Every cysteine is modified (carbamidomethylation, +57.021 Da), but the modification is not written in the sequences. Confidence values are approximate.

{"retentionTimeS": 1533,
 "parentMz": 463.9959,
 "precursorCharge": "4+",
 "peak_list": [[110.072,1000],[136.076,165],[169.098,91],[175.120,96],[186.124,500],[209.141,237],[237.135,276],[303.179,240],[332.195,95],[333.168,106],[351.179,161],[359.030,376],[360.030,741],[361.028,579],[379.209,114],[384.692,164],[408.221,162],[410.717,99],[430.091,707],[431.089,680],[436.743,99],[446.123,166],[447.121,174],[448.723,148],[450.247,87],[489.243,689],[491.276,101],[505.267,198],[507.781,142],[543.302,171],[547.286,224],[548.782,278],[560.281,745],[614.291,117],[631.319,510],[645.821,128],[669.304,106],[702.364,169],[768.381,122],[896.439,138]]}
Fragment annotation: 175.120 [y1 +R] | 303.179 [y3 +AG] | 489.243 [y5 +GE] | 560.281 [y6 +A] | 631.319 [y7 +A] | 768.381 [y8 +H] | 384.692 [y8++] | 896.439 [y10 +GA] | 448.723 [y10++] | 505.267 [y11++ +L] | 548.782 [y12++ +S] | 645.821 [y14++ +GH] | 702.364 [y15++ +I] | 547.286 [y17+++ +HV] | 410.717 [y17++++] | 351.179 [b3 +NVH] | 450.247 [b4 +V] | 379.209 [b7++ +IGH] | 507.781 [b10++ +SLG] | 543.302 [b11++ +A] | 408.221 [b12+++ +H] | 614.291 [y7-NH3] | 333.168 [b3-H2O] | 186.124 [a2] | 209.141 [int VH-CO] | 237.135 [int VH] | 110.072 [imm. H]
Suggested sequence: NVHVIGHSLGAHAAGEAGR [0.99]
PTMs: none; Chemical formula: C78H125N29O24; Theoretical neutral mass: 1851.9452 Da; Bond coverage: 14 of 18; Protein: Pancreatic triacylglycerol lipase (PNLIP, P16233); Position in protein: 162-180; Taxon: Homo sapiens; Precursor neutral mass: 1851.954 Da; Residues whose order the peaks leave open: N1-V2, G6-H7, G15-E16, A17-G18

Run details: Sample origin: Homo sapiens. Tandem mass spectra were obtained by HCD.